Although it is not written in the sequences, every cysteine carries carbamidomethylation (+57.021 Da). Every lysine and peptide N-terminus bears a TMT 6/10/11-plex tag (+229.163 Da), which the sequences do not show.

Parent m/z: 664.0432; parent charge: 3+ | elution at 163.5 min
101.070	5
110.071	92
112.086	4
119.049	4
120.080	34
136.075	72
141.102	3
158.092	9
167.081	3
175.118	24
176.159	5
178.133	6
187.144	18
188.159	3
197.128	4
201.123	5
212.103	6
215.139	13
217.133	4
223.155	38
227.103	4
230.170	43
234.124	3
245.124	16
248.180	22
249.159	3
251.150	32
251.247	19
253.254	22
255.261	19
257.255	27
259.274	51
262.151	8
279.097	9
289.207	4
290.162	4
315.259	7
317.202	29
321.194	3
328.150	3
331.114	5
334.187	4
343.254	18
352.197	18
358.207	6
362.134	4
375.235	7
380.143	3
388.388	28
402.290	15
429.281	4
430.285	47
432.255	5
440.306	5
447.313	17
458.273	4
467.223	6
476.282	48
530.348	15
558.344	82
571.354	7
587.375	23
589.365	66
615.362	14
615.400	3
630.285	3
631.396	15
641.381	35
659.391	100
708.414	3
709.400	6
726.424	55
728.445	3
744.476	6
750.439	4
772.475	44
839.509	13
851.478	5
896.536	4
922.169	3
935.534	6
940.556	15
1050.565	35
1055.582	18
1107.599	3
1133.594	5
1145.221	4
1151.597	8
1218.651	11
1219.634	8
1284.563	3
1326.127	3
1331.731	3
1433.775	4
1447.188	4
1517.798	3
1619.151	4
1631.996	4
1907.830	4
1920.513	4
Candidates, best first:
#1 SLQTLYDTLHITLSR | almost certain
Molecular formula: C86[13C]4H149N22[15N]O27; Monoisotopic mass: 1989.1098 Da; Precursor error: -1.0 ppm; Explained intensity: 71%; Bonds covered: 14 of 14; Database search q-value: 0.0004; From protein: Uncharacterized protein (MGAL_10B083541, A0A8B6H0J3); Taxon: Mytilus galloprovincialis; Order not fixed by the main ion series: none
Ion assignments:
- immonium Q, 101.07
- immonium H, 110.07
- immonium R-NH3, 112.09
- immonium Y, 136.08
- y1-NH3, 158.09
- y1, 175.12
- internal-TL-CO, 187.14
- internal-TL-H2O, 197.13
- internal-LS, 201.12
- internal-TL, 215.14
- internal-LH-CO, 223.16
- cleaved tag, 230.17
- y2-NH3, 245.12
- internal-LH, 251.15
- y2, 262.15
- internal-YD, 279.10
- a1, 289.21
- b1, 317.20
- internal-TLH-H2O, 334.19
- internal-TLH, 352.20
- y3-NH3, 358.21
- internal-YDT-H2O, 362.13
- y3, 375.24
- internal-YDT, 380.14
- a2, 402.29
- b2, 430.29
- y4-H2O, 458.27
- internal-DTLH, 467.22
- y4, 476.28
- a3, 530.35
- b3, 558.34
- y5-H2O, 571.35
- y5, 589.37
- a4, 631.40
- b4-H2O, 641.38
- b4, 659.39
- y6-H2O, 708.41
- y6-NH3, 709.40
- y6, 726.42
- a5, 744.48
- b5, 772.48
- y7, 839.51
- b6, 935.53
- y8, 940.56
- b7, 1050.57
- y9, 1055.58
- b8-H2O, 1133.59
- y10, 1218.65
- y11, 1331.73

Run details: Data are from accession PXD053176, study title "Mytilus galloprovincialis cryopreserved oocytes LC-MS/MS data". Species of origin: Mytilus galloprovincialis. Digestion enzyme: trypsin. What were the spectra measured on? LTQ Orbitrap Elite.